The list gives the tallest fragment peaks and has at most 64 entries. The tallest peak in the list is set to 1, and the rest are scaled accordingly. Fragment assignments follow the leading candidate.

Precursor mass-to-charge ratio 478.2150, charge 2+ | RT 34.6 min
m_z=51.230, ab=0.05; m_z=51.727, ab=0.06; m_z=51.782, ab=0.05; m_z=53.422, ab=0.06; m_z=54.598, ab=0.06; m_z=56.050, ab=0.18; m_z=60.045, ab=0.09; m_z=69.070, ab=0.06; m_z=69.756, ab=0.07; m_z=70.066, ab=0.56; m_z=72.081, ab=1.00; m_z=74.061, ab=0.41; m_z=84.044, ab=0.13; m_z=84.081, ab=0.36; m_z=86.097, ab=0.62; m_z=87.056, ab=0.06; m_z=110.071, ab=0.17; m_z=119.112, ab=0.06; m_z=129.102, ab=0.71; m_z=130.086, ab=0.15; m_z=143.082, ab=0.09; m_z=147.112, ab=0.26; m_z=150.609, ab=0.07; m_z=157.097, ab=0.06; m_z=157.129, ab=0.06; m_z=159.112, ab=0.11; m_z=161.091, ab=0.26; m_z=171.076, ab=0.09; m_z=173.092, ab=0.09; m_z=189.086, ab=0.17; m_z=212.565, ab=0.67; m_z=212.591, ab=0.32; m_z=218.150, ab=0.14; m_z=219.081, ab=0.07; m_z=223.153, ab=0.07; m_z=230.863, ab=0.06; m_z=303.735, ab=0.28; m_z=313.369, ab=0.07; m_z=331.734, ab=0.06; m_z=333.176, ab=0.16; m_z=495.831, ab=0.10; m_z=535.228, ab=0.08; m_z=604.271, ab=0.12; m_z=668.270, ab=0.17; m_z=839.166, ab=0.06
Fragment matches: 147.112: y1+, 218.150: y2+, 333.176: y3+, 668.270: y6+, 189.086: b2+, 129.102: y1-H2O+, 130.086: y1-NH3+, 604.271: y6-CH4SO+, 171.076: b2-H2O+, 74.061: a1+, 161.091: a2+, 60.045: immonium S, 72.081: immonium V, 84.081: immonium K-NH3
Peptide: TSVGMM(+15.99)DAK (uncertain) or TSVGM(+15.99)MDAK (uncertain)
The doubt is over which residue is modified.
Source protein: Elongation factor Ts (tsf, A0A3F3GZQ5); Protein positions: 15-23; Measured neutral mass: 954.415 Da

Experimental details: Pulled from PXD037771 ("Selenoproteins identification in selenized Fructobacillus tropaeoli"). In terms of species, the sample is from Fructobacillus tropaeoli. Protein cleavage by trypsin. Fragment spectra were generated by HCD and measured on Q Exactive HF.